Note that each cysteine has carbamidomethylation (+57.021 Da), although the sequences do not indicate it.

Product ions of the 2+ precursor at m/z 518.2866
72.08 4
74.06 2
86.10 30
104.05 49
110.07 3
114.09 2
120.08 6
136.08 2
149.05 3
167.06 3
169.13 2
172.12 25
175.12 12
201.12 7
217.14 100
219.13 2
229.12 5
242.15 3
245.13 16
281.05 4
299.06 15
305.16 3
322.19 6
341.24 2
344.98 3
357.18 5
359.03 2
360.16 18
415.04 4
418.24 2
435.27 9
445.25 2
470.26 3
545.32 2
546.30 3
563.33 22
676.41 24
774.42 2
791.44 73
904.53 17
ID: MLDIQLFR [confident]
Explained intensity: 84%
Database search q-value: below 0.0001
Measured neutral mass: 1034.559 Da
Annotated peaks: 86.10 imm(L/I) | 104.05 imm(M) | 120.08 imm(F) | 175.12 y1 | 201.12 internal-LD-CO | 217.14 a2 | 229.12 internal-LD | 242.15 internal-IQ | 245.13 b2 | 305.16 y2-NH3 | 322.19 y2 | 357.18 internal-DIQ | 360.16 b3 | 418.24 y3-NH3 | 435.27 y3 | 470.26 internal-LDIQ | 545.32 y4-H2O | 546.30 y4-NH3 | 563.33 y4 | 676.41 y5 | 774.42 y6-NH3 | 791.44 y6 | 904.53 y7

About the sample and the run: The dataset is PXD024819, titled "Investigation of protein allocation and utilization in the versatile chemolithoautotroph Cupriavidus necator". The sample derives from Cupriavidus necator H16. Sample conditions: strain: H16 (DSM 428); genome: GCA_000009285.2; material: whole cells; setting: chemostat steady state; medium: minimal medium, ammonium limitation (fructose carbon source); dilution rate: 0.25 per hour. Proteins were subjected to digestion with trypsin. Instrument: Q Exactive HF (fragmentation by HCD).